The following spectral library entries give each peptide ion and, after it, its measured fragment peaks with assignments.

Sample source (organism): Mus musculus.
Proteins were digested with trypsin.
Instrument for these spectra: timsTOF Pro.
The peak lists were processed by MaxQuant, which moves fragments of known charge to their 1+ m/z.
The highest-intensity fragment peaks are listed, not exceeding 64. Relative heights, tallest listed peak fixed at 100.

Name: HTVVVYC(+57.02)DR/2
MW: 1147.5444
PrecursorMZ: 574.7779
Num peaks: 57
195.085 1
211.117 1 a(2)
239.113 5 b(2)
294.158 3
300.191 1 int TVV
302.159 3
338.182 3 b(3)
360.197 1
409.253 3 a(4)
418.234 2
429.287 1
433.147 2 y(3)-NH3
437.251 1 b(4)
445.724 2
454.241 2
488.284 1
501.245 1
515.207 1
529.734 1
536.321 6 b(5)
552.765 1
586.276 2
596.215 4 y(4)-NH3
613.239 10 y(4)
672.312 1
676.676 2
704.365 2
712.308 19 y(5)
716.387 1
717.395 2
723.380 2
730.357 1
793.398 2
794.426 1
811.375 31 y(6)
817.442 3
831.403 1
890.452 3
893.451 2
905.459 1
910.444 40 y(7)
934.418 2
977.475 4
977.499 7
994.478 1
1011.492 24 y(8)
1021.476 7
1036.460 1
1042.517 2
1054.529 2
1106.519 1
1113.546 3
1120.591 1
1130.541 62
1145.582 2
1148.557 100 parent
1150.590 52
Posterior probability: 99%

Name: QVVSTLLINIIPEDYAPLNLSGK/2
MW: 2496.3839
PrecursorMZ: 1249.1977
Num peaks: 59
291.165 1 y(3)
318.175 1
343.194 1
414.231 1 b(4)
479.263 1
480.241 1
494.250 1
497.271 3 b(5)-H2O
515.283 2 b(5)
527.283 1
528.338 1
567.385 1
600.370 1 a(6)
610.350 7 b(6)-H2O
628.367 10 b(6)
640.365 1
642.382 2
723.437 2 b(7)-H2O
724.422 4 b(7)-NH3
726.473 2
728.428 25 y(7)
741.449 18 b(7)
755.464 2
799.462 4 y(8)
816.432 1
836.521 3 b(8)-H2O
837.512 5 b(8)-NH3
854.533 20 b(8)
867.561 3
915.513 1
929.470 1
950.572 1 b(9)-H2O
951.552 1 b(9)-NH3
953.559 1
962.531 1 y(9)
963.541 2
968.571 8 b(9)
1030.714 1
1064.631 2 b(10)-NH3
1077.555 1 y(10)
1081.659 14 b(10)
1172.600 1
1177.725 3 b(11)-NH3
1185.422 1
1194.744 14 b(11)
1241.616 1
1245.006 1
1251.121 6
1252.241 2
1259.701 1
1303.651 17 y(12)
1416.736 6 y(13)
1945.016 1
2142.135 1
2195.164 1
2479.361 13
2486.250 1
2495.771 1
2497.379 100 parent
Posterior probability: 99%

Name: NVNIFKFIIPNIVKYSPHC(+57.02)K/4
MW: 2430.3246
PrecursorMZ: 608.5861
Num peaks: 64
261.161 3 int IF
307.141 2 y(2)
325.186 5 int IPN
328.159 2 b(3)
358.706 3 b(6) 2+
375.203 2 int NIF
379.231 2
396.259 2
424.250 4
441.244 5 b(4)
444.201 2 y(3)
485.262 2
502.336 3 int KFII
541.254 11 y(4)
571.289 3 b(5)-NH3
588.315 3 b(5)
624.329 3
628.287 10 y(5)
649.404 4
659.394 2
682.359 2
696.721 2
698.382 3
700.382 2
716.413 4 b(6)
719.884 2 y(12)-NH3 2+
734.400 7
744.068 2
759.420 2
763.450 5
771.086 2
791.349 21 y(6)
846.447 3 b(7)-NH3
863.477 11 b(7)
876.532 6
919.443 16 y(7)
976.564 8 b(8)
1018.515 5 y(8)
1131.597 5 y(9)
1168.589 2
1214.586 3
1245.645 5 y(10)
1325.673 11 y(11)-NH3
1342.691 100 y(11)
1455.775 17 y(12)
1545.679 3
1567.859 7
1570.861 4
1715.923 20 y(14)
1729.891 5
1803.883 2
1822.035 12
1827.011 2 y(15)-NH3
1844.028 13 y(15)
1991.091 16 y(16)
2001.075 7
2105.175 10
2115.167 3
2188.186 4
2218.217 50 y(18)
2317.283 10 y(19)
2327.267 36
2336.287 3
2398.302 2
Posterior probability: 99%